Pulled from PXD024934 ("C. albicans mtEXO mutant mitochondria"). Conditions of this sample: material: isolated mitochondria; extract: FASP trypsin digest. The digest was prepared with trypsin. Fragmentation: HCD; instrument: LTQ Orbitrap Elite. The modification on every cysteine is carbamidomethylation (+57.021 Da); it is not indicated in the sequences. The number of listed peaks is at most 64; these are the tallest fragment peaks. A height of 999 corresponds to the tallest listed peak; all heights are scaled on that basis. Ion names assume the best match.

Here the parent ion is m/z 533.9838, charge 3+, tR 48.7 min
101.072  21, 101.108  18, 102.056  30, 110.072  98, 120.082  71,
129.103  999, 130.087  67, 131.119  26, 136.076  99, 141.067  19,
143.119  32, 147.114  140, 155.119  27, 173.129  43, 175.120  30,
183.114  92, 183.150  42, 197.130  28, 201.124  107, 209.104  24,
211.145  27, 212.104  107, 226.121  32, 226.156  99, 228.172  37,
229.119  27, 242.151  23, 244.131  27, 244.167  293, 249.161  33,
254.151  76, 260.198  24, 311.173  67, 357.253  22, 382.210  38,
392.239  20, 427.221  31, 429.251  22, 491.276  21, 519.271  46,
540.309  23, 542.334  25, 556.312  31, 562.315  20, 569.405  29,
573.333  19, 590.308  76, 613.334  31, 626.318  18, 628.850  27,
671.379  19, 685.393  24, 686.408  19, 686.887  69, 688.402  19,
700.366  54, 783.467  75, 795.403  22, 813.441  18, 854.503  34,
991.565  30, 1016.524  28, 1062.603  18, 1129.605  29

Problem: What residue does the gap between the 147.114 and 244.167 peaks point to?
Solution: With a residue mass of 97.053, proline (P) matches the gap of 97.053.

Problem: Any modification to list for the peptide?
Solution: No reportable modification.

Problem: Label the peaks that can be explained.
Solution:
immonium K	101.108
immonium E	102.056
immonium H	110.072
y1-H2O	129.103
y1-NH3	130.087
y1	147.114
b2-NH3	211.145
y2-H2O	226.156
b2	228.172
y2	244.167
internal PNV	311.173
y3	357.253
internal PNVA	382.210
y7 2+	392.239
internal PLSE	427.221
internal PNVAH	519.271
internal PLSEL	540.309
y5	573.333
internal PNVAHA	590.308
y6	686.408
y13 2+	686.887
y7	783.467
y8	854.503
y9	991.565
y10	1062.603

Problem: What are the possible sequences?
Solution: VKPNVAHAPLSELPK
Confidence: firm, 99%

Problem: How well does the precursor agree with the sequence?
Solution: The calculated value is m/z 533.9788, and the resulting error is +9.5 ppm.